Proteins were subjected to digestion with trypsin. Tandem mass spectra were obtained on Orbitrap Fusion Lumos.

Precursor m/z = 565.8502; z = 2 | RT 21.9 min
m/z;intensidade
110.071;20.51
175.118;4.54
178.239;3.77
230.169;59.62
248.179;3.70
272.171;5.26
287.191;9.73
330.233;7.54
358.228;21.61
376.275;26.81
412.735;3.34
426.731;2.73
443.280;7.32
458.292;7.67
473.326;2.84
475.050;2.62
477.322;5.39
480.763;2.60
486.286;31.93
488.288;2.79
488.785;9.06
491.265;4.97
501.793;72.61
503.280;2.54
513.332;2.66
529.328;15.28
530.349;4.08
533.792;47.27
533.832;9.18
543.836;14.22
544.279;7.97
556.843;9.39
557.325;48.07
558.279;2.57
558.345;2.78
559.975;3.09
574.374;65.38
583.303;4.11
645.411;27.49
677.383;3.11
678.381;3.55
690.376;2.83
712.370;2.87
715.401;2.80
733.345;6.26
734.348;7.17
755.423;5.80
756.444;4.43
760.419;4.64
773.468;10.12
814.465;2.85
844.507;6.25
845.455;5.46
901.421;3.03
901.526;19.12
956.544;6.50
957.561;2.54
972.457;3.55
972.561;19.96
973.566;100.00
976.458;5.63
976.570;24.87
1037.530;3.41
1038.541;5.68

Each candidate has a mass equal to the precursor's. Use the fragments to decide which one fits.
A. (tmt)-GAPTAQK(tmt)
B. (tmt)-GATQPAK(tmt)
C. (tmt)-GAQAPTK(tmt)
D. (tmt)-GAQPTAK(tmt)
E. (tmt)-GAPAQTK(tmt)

It's C: (tmt)-GAQAPTK(tmt). The matched b and y ions number 6 for A, 6 for B, 11 for C, 8 for D and 7 for E.

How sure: 0.99
Peak assignments:
- cleaved tag, 230.17
- b1, 287.19
- a2, 330.23
- b2, 358.23
- y1, 376.28
- a3, 458.29
- y2, 477.32
- b3, 486.29
- a4, 529.33
- parent-18(2+), 556.84
- b4, 557.33
- y3, 574.37
- y4, 645.41
- b6, 755.42
- y5-17, 756.44
- y5, 773.47
- y6, 844.51